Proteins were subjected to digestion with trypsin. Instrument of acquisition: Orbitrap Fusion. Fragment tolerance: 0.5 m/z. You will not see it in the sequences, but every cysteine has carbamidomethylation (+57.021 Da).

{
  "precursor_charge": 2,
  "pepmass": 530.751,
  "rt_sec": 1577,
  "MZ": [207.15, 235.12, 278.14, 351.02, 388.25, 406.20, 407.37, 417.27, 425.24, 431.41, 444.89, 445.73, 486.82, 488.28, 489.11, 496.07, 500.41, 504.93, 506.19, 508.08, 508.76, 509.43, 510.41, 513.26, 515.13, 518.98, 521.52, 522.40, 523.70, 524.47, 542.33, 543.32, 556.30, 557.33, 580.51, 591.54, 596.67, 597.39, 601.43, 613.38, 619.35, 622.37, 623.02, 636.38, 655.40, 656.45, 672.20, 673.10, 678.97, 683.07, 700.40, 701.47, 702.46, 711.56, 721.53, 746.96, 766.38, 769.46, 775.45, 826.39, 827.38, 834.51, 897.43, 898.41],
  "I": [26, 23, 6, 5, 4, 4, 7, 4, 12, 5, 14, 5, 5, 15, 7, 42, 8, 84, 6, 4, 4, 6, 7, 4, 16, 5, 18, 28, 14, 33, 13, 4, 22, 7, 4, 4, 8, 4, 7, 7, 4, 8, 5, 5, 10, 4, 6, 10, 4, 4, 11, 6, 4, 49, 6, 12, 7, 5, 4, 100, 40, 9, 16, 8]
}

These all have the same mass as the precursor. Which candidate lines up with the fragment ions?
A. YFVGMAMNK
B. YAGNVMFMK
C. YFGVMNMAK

YAGNVMFMK, listed as B. Ion matches (b and y): 1 for A, 11 for B and 1 for C.

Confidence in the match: high, 99%
What each peak is: 207.15 (a2) | 235.12 (b2) | 278.14 (y2) | 388.25 (b4-H2O) | 406.20 (b4) | 425.24 (y3) | 488.28 (b5-NH3) | 556.30 (y4) | 557.33 (y4 13C) | 619.35 (b6-NH3) | 636.38 (b6) | 655.40 (y5) | 656.45 (y5 13C) | 766.38 (b7-NH3) | 769.46 (y6) | 826.39 (y7) | 827.38 (y7 13C) | 897.43 (y8) | 898.41 (y8 13C)